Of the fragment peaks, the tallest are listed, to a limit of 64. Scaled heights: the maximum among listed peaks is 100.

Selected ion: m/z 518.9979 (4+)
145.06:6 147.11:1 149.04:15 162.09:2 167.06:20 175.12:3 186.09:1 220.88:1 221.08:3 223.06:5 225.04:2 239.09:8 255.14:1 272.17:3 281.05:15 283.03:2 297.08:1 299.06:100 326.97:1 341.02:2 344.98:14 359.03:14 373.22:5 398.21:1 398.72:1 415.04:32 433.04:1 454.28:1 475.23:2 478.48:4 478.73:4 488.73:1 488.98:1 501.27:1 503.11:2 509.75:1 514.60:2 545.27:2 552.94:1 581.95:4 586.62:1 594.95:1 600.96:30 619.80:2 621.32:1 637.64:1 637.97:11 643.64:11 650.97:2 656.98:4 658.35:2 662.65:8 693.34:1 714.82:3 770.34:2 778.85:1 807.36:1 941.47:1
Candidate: SGQGSDRGSGSRPGIEGDTPR
ID confidence: firm
Alternatives: none
Molecular formula: C80H133N31O34
Mass error: -0.3 ppm
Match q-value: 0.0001
Protein match: Isoform LCRMP-4 of Dihydropyrimidinase-related protein 3 (DPYSL3, Q14195-2)
Residues: 67-87
Taxon: Homo sapiens
Precursor neutral mass: 2071.962 Da
Identified fragments: 145.06 [b2]; 175.12 [y1]; 255.14 [y2-NH3]; 272.17 [y2]; 373.22 [y3]; 514.60 [y15+++]; 545.27 [y5]; 552.94 [y16+++]; 581.95 [y17+++]; 600.96 [y18+++]; 621.32 [y12++]; 643.64 [y19+++]; 662.65 [y20+++]; 693.34 [y14++]; 941.47 [y9]

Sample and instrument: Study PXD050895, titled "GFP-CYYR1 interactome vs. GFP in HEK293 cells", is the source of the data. The material is from Homo sapiens. Experimental condition: strain: HEK293; material: cell lysate; extract: GFP-Trap affinity pull-down. Digestion protease: trypsin. The mass spectrometer used was Q Exactive HF-X, with HCD as the fragmentation method.